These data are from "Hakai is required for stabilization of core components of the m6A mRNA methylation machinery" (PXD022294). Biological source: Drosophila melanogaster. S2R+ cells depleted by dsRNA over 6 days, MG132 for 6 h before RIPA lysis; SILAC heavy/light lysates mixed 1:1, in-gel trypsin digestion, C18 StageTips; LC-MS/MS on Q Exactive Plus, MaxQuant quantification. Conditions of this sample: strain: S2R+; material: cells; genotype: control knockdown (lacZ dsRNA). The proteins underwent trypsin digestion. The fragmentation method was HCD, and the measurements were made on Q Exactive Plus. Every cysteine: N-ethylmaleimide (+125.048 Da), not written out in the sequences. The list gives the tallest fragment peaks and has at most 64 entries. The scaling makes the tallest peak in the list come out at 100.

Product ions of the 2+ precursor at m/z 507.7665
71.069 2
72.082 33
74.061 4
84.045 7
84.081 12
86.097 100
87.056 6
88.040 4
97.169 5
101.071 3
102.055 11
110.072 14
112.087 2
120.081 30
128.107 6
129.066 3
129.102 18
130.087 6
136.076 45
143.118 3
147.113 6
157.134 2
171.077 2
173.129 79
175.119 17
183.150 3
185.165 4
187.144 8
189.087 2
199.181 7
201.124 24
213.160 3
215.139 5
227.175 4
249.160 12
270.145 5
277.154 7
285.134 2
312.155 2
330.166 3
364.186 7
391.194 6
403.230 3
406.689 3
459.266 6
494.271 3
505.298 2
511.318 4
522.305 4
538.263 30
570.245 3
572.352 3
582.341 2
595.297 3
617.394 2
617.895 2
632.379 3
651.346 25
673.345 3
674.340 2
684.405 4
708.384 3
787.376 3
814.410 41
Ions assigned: 175.119 y1, 391.194 y3, 538.263 y4, 651.346 y5, 814.410 y6, 201.124 b2, 364.186 b3, 173.129 a2, 249.160 int(IY-28), 277.154 int(IY), 84.045 imm. E-18, 86.097 imm. L/I, 102.055 imm. E, 112.087 imm. R-17, 120.081 imm. F, 136.076 imm. Y
Candidate sequences: {"SIYLFSER": 0.98}
Modifications: none
Molecular formula: C47H71N11O14
Precursor mass error: +0.2 ppm
Share of listed intensity explained: 65%
Bond coverage: 5 of 7
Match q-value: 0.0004
Species: Drosophila melanogaster
Measured neutral mass: 1013.518 Da
Order taken from the database: S1-I2, S6-E7